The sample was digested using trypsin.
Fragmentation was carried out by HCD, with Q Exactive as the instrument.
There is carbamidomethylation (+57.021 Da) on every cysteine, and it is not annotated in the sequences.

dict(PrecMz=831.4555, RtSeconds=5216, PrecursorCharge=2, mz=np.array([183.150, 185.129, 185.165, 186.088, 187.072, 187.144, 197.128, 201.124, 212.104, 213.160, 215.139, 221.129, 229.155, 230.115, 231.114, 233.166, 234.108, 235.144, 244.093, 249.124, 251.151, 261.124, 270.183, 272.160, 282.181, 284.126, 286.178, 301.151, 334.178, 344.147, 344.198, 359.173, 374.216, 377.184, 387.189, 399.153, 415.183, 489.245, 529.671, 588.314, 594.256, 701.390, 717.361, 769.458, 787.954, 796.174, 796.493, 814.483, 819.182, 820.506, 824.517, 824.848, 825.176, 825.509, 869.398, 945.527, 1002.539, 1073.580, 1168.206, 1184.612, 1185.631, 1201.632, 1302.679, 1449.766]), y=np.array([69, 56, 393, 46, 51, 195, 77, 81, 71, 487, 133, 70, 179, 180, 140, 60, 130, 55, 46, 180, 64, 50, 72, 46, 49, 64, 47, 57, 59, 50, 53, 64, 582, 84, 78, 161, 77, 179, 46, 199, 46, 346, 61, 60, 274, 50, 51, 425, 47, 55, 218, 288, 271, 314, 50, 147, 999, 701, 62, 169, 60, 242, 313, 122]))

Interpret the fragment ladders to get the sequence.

The precursor sits at m/z 831.4555 with charge 2+, so the neutral mass is 1660.896 Da.

y fragments, read from the C-terminus, starting with one water and one proton (19.018):
y(n) 374.216: +355.198 = an unassigned stretch
y(n) 489.245: +115.029 = D
y(n) 588.314: +99.069 = V
y(n) 701.390: +113.076 = L/I
y(n) 814.483: +113.093 = L/I
y(n) 945.527: +131.044 = M
y(n) 1002.539: +57.012 = G
y(n) 1073.580: +71.041 = A
y(n) 1201.632: +128.052 = Q
y(n) 1302.679: +101.047 = T
y(n) 1449.766: +147.087 = F
From the last y ion to the intact peptide (MH+): 212.14 = tentatively L/I + V, order unknown

Combined: <212.14>FTQAGMLLVD<355.198>. These steps give only the mass of each gap. Each L may be isoleucine.

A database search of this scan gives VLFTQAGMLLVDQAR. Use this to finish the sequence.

The gap of 212.14 is VL, calculated 212.152.
The gap of 355.198 is QAR, calculated 355.197.
The peptide's calculated mass is 1660.897 Da.

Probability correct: 99%
Labelled peaks: 1002.54 y9 | 1073.58 y10 | 374.22 y3 | 213.16 b2 | 814.48 y7 | 185.17 a2 | 701.39 y6 | 1302.68 y12 | 1201.63 y11 | 588.31 y5 | 230.12 internal TQ | 249.12 internal FT | 489.25 y4 | 1184.61 y11-17 | 945.53 y8 | 231.11 internal FT-18 | 1449.77 y13 | 377.18 internal FTQ | 212.10 internal TQ-18 | 221.13 internal FT-28 | 359.17 internal FTQ-18 | 301.15 internal TQA | 244.09 internal DQ